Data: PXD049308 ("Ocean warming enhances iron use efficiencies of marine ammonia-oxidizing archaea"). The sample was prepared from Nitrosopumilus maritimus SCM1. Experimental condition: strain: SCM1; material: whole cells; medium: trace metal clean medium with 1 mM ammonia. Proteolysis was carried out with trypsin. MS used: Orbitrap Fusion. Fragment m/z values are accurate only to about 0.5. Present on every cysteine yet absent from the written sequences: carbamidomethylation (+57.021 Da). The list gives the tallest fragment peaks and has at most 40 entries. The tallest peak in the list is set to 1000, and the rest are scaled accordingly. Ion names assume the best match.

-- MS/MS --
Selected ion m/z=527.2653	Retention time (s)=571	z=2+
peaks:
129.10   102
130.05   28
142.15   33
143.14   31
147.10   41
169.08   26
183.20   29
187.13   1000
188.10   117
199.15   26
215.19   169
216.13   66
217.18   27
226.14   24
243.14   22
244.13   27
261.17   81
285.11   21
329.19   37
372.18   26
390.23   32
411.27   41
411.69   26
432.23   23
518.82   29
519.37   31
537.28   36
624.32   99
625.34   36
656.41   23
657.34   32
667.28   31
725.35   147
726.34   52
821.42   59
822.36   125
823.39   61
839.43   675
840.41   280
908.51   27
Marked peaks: y1 147.10; y2 261.17; y3 390.23; y4 537.28; y5 624.32; y6 725.35; y7 839.43; b2 215.19; b3 329.19; y1-H2O 129.10; y2-H2O 243.14; y2-NH3 244.13; y3-H2O 372.18; y4-H2O 519.37; y7-H2O 821.42; y7-NH3 822.36; a2 187.13; y5+i 625.34; y6+i 726.34; y7-NH3+i 823.39; y7+i 840.41
Top candidate: TINTSFENK
Match probability: 0.99
Other candidates: none
Calculated monoisotopic mass: 1052.5138 Da; Bond coverage: 7 of 8; Taxon: Nitrosopumilus maritimus; Precursor neutral mass: 1052.516 Da